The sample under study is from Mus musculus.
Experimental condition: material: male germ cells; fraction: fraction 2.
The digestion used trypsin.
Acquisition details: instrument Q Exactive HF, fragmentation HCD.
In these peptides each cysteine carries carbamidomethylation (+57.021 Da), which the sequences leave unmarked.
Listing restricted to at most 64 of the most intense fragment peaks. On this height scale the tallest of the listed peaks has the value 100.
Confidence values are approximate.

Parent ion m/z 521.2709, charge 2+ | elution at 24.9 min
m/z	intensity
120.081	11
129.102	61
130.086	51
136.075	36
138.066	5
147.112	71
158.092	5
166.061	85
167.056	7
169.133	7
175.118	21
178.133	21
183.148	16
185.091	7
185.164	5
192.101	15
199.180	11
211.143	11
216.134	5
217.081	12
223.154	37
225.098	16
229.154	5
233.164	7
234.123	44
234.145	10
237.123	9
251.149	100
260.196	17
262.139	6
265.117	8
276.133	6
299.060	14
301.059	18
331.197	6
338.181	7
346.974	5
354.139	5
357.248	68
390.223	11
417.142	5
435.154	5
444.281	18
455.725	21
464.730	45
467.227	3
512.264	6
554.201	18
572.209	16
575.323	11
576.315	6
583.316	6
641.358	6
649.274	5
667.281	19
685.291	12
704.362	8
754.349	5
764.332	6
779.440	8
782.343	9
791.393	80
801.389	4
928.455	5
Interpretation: IHSEMSPLK
How sure: 99%
Other contenders: nothing close
Modifications: none; Molecular formula: C45H76N12O14S; Intensity explained: 62%; Bond coverage: 8 of 8; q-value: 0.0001; From protein: Phosphatidylinositol 4-kinase alpha (Pi4ka, E9Q3L2); Organism: Mus musculus; Observed mass: 1040.527 Da; Order taken from the database: none
Interpreted peaks:
120.081	11	none
129.102	61	y1-H2O
130.086	51	y1-NH3
136.075	36	none
138.066	5	none
147.112	71	y1
158.092	5	none
166.061	85	none
167.056	7	none
169.133	7	none
175.118	21	none
178.133	21	none
183.148	16	int(PL-CO)
185.091	7	int(SP)
185.164	5	none
192.101	15	none
199.180	11	none
211.143	11	int(PL)
216.134	5	none
217.081	12	int(SE)
223.154	37	a2
225.098	16	int(HS)
229.154	5	none
233.164	7	none
234.123	44	none
234.145	10	none
237.123	9	none
251.149	100	b2
260.196	17	y2
262.139	6	none
265.117	8	none
276.133	6	none
299.060	14	none
301.059	18	none
331.197	6	none
338.181	7	b3
346.974	5	none
354.139	5	int(HSE)
357.248	68	y3
390.223	11	none
417.142	5	none
435.154	5	int(SEMS)
444.281	18	y4
455.725	21	y8-H2O 2+
464.730	45	y8 2+
467.227	3	b4
512.264	6	precursor-H2O 2+
554.201	18	none
572.209	16	none
575.323	11	y5
576.315	6	none
583.316	6	none
641.358	6	none
649.274	5	none
667.281	19	b6-H2O
685.291	12	b6
704.362	8	y6
754.349	5	a7
764.332	6	b7-H2O
779.440	8	none
782.343	9	b7
791.393	80	y7
801.389	4	none
928.455	5	y8